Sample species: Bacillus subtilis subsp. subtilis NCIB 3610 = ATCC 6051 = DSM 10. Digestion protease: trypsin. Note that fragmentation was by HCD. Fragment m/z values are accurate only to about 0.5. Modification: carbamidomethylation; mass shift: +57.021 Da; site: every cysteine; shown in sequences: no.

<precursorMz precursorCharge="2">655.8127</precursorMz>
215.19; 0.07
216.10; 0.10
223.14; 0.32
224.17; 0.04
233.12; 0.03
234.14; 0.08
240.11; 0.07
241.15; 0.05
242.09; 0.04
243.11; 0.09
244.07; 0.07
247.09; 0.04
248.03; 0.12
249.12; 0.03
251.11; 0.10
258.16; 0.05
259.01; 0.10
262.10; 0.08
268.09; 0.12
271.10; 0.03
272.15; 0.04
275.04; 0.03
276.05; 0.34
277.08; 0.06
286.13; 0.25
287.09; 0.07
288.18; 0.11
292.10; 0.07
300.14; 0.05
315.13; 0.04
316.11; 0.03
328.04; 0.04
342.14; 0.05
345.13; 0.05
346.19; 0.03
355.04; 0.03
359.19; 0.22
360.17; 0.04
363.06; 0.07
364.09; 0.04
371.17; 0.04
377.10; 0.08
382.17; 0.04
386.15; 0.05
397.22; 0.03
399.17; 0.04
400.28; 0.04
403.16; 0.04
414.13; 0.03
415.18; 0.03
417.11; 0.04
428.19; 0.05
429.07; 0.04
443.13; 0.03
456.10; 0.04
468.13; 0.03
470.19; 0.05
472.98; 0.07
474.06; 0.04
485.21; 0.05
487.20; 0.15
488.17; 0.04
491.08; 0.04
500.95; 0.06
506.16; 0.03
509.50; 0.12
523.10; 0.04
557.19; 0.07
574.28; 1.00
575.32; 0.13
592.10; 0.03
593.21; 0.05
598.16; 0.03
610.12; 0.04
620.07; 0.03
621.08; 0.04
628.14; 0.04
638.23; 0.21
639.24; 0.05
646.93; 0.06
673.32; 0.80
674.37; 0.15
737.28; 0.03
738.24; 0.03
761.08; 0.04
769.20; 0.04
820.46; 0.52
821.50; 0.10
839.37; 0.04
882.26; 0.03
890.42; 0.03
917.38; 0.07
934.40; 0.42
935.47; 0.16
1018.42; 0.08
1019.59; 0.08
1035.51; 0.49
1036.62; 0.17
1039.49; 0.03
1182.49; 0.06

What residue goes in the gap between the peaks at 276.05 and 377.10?
Measured gap 101.05 versus residue mass 101.05: a match to threonine (T).

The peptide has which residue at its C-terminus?
Arginine (R).

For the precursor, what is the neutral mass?
The value is 1309.611 Da, the product of (m/z − 1.00728) and 2.

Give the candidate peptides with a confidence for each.
DCTNFVSQALR (0.99)

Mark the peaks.
a(2) 248.03, b(2)-NH3 259.01, y(2)-NH3 271.10, b(2) 276.05, y(2) 288.18, y(3)-NH3 342.14, y(3) 359.19, y(3) 13C 360.17, b(3) 377.10, y(4)-NH3 470.19, y(4) 487.20, y(4) 13C 488.17, b(4) 491.08, y(5) 574.28, y(5) 13C 575.32, b(5)-H2O 620.07, b(5) 638.23, b(5) 13C 639.24, y(6) 673.32, y(6) 13C 674.37, b(6) 737.28, y(7) 820.46, y(7) 13C 821.50, y(8) 934.40, y(8) 13C 935.47, y(9)-NH3 1018.42, y(9) 1035.51, y(9) 13C 1036.62